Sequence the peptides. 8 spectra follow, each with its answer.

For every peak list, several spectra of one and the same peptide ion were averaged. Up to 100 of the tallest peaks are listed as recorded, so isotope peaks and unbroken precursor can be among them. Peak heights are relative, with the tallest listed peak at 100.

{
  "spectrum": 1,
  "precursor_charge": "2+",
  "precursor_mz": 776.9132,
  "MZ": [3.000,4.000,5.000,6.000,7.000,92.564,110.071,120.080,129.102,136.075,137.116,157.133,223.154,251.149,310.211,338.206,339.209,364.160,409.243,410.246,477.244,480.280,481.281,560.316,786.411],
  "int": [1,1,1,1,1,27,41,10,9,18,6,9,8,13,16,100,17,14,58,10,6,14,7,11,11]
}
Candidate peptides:
1. Q[-17.0265]LLAALACPEHLYK (confidence 90%)
Mods: cyclisation to pyroglutamate on Q1
Bonds covered: 5 of 13
Source protein: NH(3)-dependent NAD(+) synthetase (nadE, P18843)
Fragment annotation:
mz,ion
560.316,y4
786.411,y6
338.206,b3
409.243,b4
480.280,b5
129.102,y1-H2O
310.211,a3
223.154,internal HL-CO
251.149,internal HL
364.160,internal PEH
477.244,internal PEHL
110.071,imm. H
136.075,imm. Y
339.209,b3 M+1
410.246,b4 M+1
481.281,b5 M+1

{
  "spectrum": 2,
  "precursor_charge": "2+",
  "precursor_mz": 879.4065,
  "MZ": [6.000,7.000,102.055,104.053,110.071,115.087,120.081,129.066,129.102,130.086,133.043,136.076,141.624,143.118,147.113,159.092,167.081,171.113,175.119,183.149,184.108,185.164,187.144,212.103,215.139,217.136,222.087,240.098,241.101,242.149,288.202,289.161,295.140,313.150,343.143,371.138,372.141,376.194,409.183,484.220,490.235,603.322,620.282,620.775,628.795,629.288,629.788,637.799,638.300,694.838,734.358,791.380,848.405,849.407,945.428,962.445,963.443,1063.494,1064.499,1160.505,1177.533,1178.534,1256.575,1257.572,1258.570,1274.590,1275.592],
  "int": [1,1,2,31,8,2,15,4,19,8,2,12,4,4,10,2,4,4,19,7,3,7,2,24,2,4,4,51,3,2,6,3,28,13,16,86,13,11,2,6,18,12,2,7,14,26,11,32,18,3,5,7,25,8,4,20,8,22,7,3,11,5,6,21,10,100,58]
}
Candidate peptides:
1. Q[-17.0265]QMLPNTNGGMLNSNR (confidence 99%)
Mods: cyclisation to pyroglutamate on Q1
Bonds covered: 14 of 15
Source protein: Uncharacterized protein YhhA (yhhA, P0ADX7)
Fragment annotation:
mz,ion
175.119,y1
289.161,y2
376.194,y3
490.235,y4
603.322,y5
734.358,y6
791.380,y7
848.405,y8
962.445,y9
1063.494,y10
1177.533,y11
1274.590,y12
637.799,y12^2+
240.098,b2
371.138,b3
484.220,b4
945.428,y9-NH3
1160.505,y11-NH3
1256.575,y12-H2O
1257.572,y12-NH3
628.795,y12-H2O^2+
629.288,y12-NH3^2+
222.087,b2-H2O
212.103,a2
343.143,a3
295.140,internal PNT-H2O
313.150,internal PNT
104.053,imm. M
241.101,b2 M+1
372.141,b3 M+1
629.788,y12-NH3^2+ M+1
638.300,y12^2+ M+1
849.407,y8 M+1
963.443,y9 M+1
1064.499,y10 M+1
1178.534,y11 M+1
1258.570,y12-NH3 M+1
1275.592,y12 M+1

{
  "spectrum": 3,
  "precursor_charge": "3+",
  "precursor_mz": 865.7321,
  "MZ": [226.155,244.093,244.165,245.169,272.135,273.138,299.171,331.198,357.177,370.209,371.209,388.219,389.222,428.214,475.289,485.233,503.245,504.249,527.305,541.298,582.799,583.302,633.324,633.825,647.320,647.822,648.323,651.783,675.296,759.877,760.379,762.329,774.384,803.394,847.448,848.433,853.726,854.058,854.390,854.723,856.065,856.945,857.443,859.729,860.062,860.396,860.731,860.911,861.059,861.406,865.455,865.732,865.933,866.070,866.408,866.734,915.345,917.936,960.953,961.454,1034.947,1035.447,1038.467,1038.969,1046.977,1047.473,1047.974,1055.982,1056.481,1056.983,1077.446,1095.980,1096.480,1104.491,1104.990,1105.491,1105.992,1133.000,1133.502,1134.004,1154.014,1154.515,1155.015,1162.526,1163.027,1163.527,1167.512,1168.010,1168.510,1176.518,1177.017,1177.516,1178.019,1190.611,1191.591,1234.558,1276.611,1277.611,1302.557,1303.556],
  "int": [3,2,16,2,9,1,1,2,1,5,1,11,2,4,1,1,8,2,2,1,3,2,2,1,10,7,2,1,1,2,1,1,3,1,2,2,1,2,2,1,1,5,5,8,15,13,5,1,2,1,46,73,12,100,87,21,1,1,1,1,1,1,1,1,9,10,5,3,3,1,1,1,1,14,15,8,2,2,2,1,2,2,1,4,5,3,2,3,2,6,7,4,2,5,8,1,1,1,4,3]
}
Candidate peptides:
1. RDVRPPAGWEEPGASNNSGDN[+0.9840]GSPK (confidence 99%)
Mods: deamidation on N21
Bonds covered: 12 of 24
Source protein: ATP-dependent zinc metalloprotease FtsH (ftsH, P0AAI3)
Fragment annotation:
mz,ion
244.165,y2
331.198,y3
388.219,y4
503.245,y5
675.296,y7
762.329,y8
1077.446,y11
1302.557,y14
651.783,y14^2+
1034.947,y21^2+
1162.526,y23^2+
272.135,b2
527.305,b4
582.799,b10^2+
647.320,b11^2+
759.877,b14^2+
803.394,b15^2+
960.953,b18^2+
1046.977,b20^2+
1104.491,b21^2+
1133.000,b22^2+
1176.518,b23^2+
226.155,y2-H2O
370.209,y4-H2O
485.233,y5-H2O
1154.014,y23-NH3^2+
1276.611,b11-NH3
1038.467,b20-NH3^2+
1095.980,b21-NH3^2+
1167.512,b23-H2O^2+
859.729,precursor-H2O^3+
860.062,precursor-NH3^3+
865.732,precursor^3+
371.209,internal DVR
245.169,y2 M+1
273.138,b2 M+1
389.222,y4 M+1
504.249,y5 M+1
583.302,b10^2+ M+1
647.822,b11^2+ M+1
648.323,b11^2+ M+2
760.379,b14^2+ M+1
860.396,precursor-NH3^3+ M+1
860.731,precursor-NH3^3+ M+2
861.059,precursor-NH3^3+ M+3
866.070,precursor^3+ M+1
866.408,precursor^3+ M+2
866.734,precursor^3+ M+3
961.454,b18^2+ M+1
1035.447,y21^2+ M+1
1038.969,b20-NH3^2+ M+1
1047.473,b20^2+ M+1
1047.974,b20^2+ M+2
1096.480,b21-NH3^2+ M+1
1104.990,b21^2+ M+1
1105.491,b21^2+ M+2
1105.992,b21^2+ M+3
1133.502,b22^2+ M+1
1134.004,b22^2+ M+2
1154.515,y23-NH3^2+ M+1
1155.015,y23-NH3^2+ M+2
1163.027,y23^2+ M+1
1163.527,y23^2+ M+2
1168.010,b23-H2O^2+ M+1
1168.510,b23-H2O^2+ M+2
1177.017,b23^2+ M+1
1177.516,b23^2+ M+2
1178.019,b23^2+ M+3
1277.611,b11-NH3 M+1
1303.556,y14 M+1

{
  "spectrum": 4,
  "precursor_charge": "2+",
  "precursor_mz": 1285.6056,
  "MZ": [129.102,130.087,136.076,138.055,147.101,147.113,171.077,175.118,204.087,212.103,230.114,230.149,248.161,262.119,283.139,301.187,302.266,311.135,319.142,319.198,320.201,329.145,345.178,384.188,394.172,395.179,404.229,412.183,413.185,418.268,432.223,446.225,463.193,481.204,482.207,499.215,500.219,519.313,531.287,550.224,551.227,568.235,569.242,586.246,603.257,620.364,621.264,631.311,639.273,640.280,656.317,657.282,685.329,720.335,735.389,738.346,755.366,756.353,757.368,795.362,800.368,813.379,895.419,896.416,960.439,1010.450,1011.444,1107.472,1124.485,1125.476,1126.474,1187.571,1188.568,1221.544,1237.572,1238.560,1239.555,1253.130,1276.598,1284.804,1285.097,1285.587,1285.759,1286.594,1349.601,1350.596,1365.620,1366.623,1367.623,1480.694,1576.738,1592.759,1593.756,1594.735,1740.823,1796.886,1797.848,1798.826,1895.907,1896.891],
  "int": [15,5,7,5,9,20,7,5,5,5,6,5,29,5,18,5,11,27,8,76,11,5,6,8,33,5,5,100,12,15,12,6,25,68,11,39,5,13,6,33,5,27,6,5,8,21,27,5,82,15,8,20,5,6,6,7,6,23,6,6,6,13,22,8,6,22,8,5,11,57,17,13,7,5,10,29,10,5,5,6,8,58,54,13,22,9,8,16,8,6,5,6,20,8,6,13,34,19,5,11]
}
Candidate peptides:
1. QAGATSSAVGFNIQLN[+0.9840]DC[+57.0215]DTTVATK (confidence 90%)
2. QAGATSSAVGFN[+0.9840]IQLNDC[+57.0215]DTTVATK (confidence 10%)
Localization is not certain.
Mods: deamidation on N16 and carbamidomethylation on C18
Bonds covered: 16 of 24
Fragment annotation (first sequence):
mz,ion
147.113,y1
248.161,y2
319.198,y3
418.268,y4
519.313,y5
620.364,y6
735.389,y7
895.419,y8
1010.450,y9
1125.476,y10
1238.560,y11
1366.623,y12
1593.756,y14
1740.823,y15
1797.848,y16
1896.891,y17
129.102,y1-H2O
130.087,y1-NH3
230.149,y2-H2O
301.187,y3-H2O
1107.472,y10-H2O
1349.601,y12-NH3
1576.738,y14-NH3
311.135,b4-NH3
412.183,b5-NH3
499.215,b6-NH3
586.246,b7-NH3
657.282,b8-NH3
755.366,b9-H2O
756.353,b9-NH3
813.379,b10-NH3
960.439,b11-NH3
1187.571,b13-NH3
1276.598,precursor-H2O^2+
212.103,internal GAT-H2O
230.114,internal GAT
262.119,internal FN
319.142,internal GFN
345.178,internal SSAV
432.223,internal GFNI
320.201,y3 M+1
413.185,b5-NH3 M+1
500.219,b6-NH3 M+1
757.368,b9-NH3 M+1
896.416,y8 M+1
1011.444,y9 M+1
1126.474,y10 M+1
1188.568,b13-NH3 M+1
1239.555,y11 M+1
1350.596,y12-NH3 M+1
1367.623,y12 M+1
1594.735,y14 M+1
1798.826,y16 M+1

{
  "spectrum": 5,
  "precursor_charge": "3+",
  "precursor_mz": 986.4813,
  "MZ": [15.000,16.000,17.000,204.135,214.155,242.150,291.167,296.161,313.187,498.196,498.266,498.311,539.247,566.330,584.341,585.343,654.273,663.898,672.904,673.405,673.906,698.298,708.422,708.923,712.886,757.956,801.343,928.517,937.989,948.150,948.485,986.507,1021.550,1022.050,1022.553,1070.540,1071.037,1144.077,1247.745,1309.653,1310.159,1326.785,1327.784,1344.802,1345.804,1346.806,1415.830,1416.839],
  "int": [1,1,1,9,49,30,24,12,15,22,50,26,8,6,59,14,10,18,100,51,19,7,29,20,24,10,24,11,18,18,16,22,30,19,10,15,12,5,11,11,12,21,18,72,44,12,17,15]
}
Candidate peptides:
1. QLAEDNFGET[+79.9663]EEVAPPTLRPVPPVSGK (confidence 90%)
Mods: phosphorylation on T10
Bonds covered: 11 of 26
Source protein: PEP-dependent dihydroxyacetone kinase, phosphoryl donor subunit DhaM (dhaM, P37349)
Fragment annotation:
mz,ion
204.135,y2
291.167,y3
584.341,y6
1247.745,y12
1344.802,y13
672.904,y13^2+
1415.830,y14
708.422,y14^2+
757.956,y15^2+
1070.540,y20^2+
1144.077,y21^2+
242.150,b2
313.187,b3
566.330,y6-H2O
1326.785,y13-H2O
663.898,y13-H2O^2+
928.517,y18-H3PO4^2+
1021.550,y20-H3PO4^2+
1309.653,y25-H3PO4^2+
296.161,b3-NH3
539.247,b5-H2O
654.273,b6-NH3
801.343,b7-NH3
214.155,a2
585.343,y6 M+1
673.405,y13^2+ M+1
673.906,y13^2+ M+2
708.923,y14^2+ M+1
1022.050,y20-H3PO4^2+ M+1
1022.553,y20-H3PO4^2+ M+2
1071.037,y20^2+ M+1
1310.159,y25-H3PO4^2+ M+1
1327.784,y13-H2O M+1
1345.804,y13 M+1
1346.806,y13 M+2
1416.839,y14 M+1

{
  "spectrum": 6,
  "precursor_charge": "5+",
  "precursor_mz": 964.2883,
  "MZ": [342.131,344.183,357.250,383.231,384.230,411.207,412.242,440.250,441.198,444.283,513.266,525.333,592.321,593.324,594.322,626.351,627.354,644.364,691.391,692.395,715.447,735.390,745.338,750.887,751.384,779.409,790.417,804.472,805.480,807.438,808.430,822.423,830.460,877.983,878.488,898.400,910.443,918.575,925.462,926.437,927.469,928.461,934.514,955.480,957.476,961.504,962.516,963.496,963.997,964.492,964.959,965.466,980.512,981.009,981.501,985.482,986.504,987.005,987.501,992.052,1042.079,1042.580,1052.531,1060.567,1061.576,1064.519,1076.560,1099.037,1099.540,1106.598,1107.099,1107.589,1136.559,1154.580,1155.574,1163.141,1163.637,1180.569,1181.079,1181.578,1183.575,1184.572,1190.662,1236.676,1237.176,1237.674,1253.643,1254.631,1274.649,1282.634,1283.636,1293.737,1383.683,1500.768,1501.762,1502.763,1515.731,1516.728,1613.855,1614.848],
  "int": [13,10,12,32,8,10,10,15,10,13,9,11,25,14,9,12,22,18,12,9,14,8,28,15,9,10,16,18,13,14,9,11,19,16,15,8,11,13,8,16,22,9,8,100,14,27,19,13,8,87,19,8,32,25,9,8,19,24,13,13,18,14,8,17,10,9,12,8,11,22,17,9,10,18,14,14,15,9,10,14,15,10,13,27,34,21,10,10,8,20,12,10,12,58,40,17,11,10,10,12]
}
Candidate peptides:
1. Q[-17.0265]RYWGAPIPMVTLEDGTVMPTPDDQLPVILPEDVVMDGITSPIK (confidence 90%)
Mods: cyclisation to pyroglutamate on Q1
Bonds covered: 15 of 43
Source protein: Leucine--tRNA ligase (leuS, P07813)
Fragment annotation:
mz,ion
357.250,y3
444.283,y4
715.447,y7
830.460,y8
961.504,y9
1060.567,y10
1274.649,y12
1500.768,y14
750.887,y14^2+
1613.855,y15
807.438,y15^2+
745.338,b6
955.480,b8
1052.531,b9
1183.575,b10
1282.634,b11
1383.683,b12
1155.574,a10
1254.631,a11
342.131,internal PED
344.183,internal TLE
441.198,internal PEDV
751.384,y14^2+ M+1
962.516,y9 M+1
1061.576,y10 M+1
1184.572,b10 M+1
1283.636,b11 M+1
1501.762,y14 M+1
1502.763,y14 M+2
1614.848,y15 M+1

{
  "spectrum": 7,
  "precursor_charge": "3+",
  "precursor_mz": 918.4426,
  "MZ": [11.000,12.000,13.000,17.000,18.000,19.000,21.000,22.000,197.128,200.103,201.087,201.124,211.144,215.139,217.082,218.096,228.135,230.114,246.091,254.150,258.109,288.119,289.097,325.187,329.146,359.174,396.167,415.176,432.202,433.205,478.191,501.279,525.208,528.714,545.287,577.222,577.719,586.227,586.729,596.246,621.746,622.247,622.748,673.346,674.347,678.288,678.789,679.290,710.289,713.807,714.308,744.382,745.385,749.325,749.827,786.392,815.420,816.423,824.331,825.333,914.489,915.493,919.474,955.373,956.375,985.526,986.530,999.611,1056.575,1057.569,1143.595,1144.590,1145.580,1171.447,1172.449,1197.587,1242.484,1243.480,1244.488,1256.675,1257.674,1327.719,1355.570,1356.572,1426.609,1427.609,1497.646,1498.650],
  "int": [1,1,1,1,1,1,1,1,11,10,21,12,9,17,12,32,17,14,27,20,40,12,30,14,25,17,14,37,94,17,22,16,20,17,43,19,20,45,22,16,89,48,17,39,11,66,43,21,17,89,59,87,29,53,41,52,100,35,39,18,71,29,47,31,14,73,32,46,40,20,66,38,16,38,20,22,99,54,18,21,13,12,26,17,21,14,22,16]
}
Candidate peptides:
1. Q[-17.0265]FHEANNMTDALAALSAAVAAQLPC[+57.0215]R (confidence 99%)
Mods: cyclisation to pyroglutamate on Q1 and carbamidomethylation on C25
Bonds covered: 20 of 25
Source protein: Aminopeptidase N (pepN, P04825)
Fragment annotation:
mz,ion
432.202,y3
545.287,y4
673.346,y5
744.382,y6
815.420,y7
914.489,y8
985.526,y9
1143.595,y11
1256.675,y12
1327.719,y13
396.167,b3
525.208,b4
596.246,b5
710.289,b6
824.331,b7
955.373,b8
478.191,b8^2+
528.714,b9^2+
1171.447,b10
586.227,b10^2+
1242.484,b11
621.746,b11^2+
1355.570,b12
678.288,b12^2+
1426.609,b13
713.807,b13^2+
1497.646,b14
749.325,b14^2+
415.176,y3-NH3
577.222,b10-H2O^2+
577.719,b10-NH3^2+
200.103,internal AQ
201.087,internal EA
201.124,internal LS
211.144,internal LP
217.082,internal TD
218.096,internal NM-CO
230.114,internal SAA
246.091,internal NM
288.119,internal TDA
433.205,y3 M+1
586.729,b10^2+ M+1
622.247,b11^2+ M+1
622.748,b11^2+ M+2
674.347,y5 M+1
678.789,b12^2+ M+1
679.290,b12^2+ M+2
714.308,b13^2+ M+1
745.385,y6 M+1
749.827,b14^2+ M+1
816.423,y7 M+1
825.333,b7 M+1
915.493,y8 M+1
956.375,b8 M+1
986.530,y9 M+1
1144.590,y11 M+1
1145.580,y11 M+2
1172.449,b10 M+1
1243.480,b11 M+1
1244.488,b11 M+2
1257.674,y12 M+1
1356.572,b12 M+1
1427.609,b13 M+1
1498.650,b14 M+1

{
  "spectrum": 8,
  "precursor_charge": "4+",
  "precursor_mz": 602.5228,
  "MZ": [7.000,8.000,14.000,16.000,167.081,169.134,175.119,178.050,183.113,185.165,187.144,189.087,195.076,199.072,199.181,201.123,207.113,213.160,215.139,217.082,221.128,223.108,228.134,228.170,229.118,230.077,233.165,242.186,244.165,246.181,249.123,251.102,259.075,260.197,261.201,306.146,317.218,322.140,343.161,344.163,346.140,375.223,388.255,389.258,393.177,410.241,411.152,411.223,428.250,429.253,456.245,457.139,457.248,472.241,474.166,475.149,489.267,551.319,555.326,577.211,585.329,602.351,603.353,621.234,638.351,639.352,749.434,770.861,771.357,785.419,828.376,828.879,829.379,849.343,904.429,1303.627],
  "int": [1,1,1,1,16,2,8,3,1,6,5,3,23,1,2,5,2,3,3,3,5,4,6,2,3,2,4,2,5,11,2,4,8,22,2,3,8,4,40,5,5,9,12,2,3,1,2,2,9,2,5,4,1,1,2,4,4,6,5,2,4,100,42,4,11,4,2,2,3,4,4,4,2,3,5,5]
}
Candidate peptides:
1. QM[+15.9949]DTFIDHDRDMTFSYAAVK (confidence 90%)
Mods: oxidation on M2
Bonds covered: 8 of 19
Source protein: Ribonucleoside-diphosphate reductase 1 subunit alpha (nrdA, P00452)
Fragment annotation:
mz,ion
246.181,y2
317.218,y3
388.255,y4
551.319,y5
638.351,y6
785.419,y7
770.861,y13^2+
828.376,y14^2+
228.170,y2-H2O
259.075,b2-NH3
474.166,b4-H2O
475.149,b4-NH3
621.234,b5-H2O
849.343,b7-H2O
306.146,internal YAA
322.140,internal SYA
393.177,internal SYAA
389.258,y4 M+1
639.352,y6 M+1
771.357,y13^2+ M+1
828.879,y14^2+ M+1
829.379,y14^2+ M+2

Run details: The specimen is from Escherichia coli. Ion dissociation was performed by HCD.